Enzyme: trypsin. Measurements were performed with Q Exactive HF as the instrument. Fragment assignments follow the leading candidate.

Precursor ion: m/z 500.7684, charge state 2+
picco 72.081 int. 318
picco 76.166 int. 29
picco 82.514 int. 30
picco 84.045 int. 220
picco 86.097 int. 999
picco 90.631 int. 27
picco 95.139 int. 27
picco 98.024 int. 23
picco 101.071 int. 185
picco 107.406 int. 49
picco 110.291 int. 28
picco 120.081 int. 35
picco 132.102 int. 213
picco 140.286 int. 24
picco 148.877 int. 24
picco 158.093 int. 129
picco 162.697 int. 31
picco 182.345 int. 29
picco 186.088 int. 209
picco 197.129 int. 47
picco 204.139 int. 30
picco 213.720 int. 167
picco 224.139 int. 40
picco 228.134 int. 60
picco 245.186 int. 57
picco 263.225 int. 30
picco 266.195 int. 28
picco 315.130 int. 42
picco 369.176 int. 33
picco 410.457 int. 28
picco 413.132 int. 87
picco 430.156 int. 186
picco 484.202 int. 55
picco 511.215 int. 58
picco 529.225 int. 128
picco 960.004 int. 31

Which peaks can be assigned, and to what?
132.102 y1, 245.186 y2, 186.088 b2, 315.130 b3, 430.156 b4, 529.225 b5, 413.132 b4-17, 511.215 b5-18, 158.093 a2, 228.134 int(VQ), 72.081 imm(V), 84.045 imm(E-18), 86.097 imm(L/I), 101.071 imm(Q)

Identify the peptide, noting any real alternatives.
1) NAEDVVQLL | 0.99

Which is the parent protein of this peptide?
Coatomer subunit beta (SEC26, P41810), residues 353 to 361.